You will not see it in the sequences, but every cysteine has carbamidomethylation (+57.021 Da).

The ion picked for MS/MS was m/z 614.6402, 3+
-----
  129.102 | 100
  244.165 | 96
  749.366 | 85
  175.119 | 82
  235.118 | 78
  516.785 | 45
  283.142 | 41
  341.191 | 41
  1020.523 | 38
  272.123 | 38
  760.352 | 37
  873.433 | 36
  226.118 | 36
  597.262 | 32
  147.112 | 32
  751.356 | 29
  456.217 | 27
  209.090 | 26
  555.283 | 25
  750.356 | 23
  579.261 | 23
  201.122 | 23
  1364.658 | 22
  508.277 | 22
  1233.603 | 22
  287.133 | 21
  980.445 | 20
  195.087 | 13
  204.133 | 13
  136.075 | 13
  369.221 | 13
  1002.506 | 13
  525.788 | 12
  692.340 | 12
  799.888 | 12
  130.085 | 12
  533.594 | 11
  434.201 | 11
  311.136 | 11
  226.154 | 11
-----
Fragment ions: 129.102 is y1-H2O, 749.366 is y7, 341.191 is y3, 1020.523 is y10, 226.118 is b2-H2O, 147.112 is y1, 751.356 is b14++, 456.217 is y4, 555.283 is y5, 1364.658 is y13, 1233.603 is y12, 980.445 is b9, 204.133 is y2, 1002.506 is y10-H2O, 692.340 is y6, 799.888 is y15++, 130.085 is y1-NH3, 533.594 is y15+++
Possible sequences:
- DKPHMNVGTIGHVDHGK	0.99
Formula: C78H124N26O24S
Calculated mass: 1840.9002 Da
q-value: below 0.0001
Protein match: Elongation factor Tu, mitochondrial (MEDL_8704, A0A8S3QDV1)
Position in protein: 69-85
Taxon: Mytilus edulis
Measured neutral mass: 1840.899 Da

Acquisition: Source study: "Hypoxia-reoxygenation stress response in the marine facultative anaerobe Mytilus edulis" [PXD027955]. Species sampled: Mytilus edulis. Sample conditions: material: digestive gland mitochondria; extract: phosphoprotein enrichment; treatment: hypoxia-reoxygenation (10 min anoxia, 15 min reoxygenation). The proteins underwent trypsin digestion. The spectra were recorded on Q Exactive.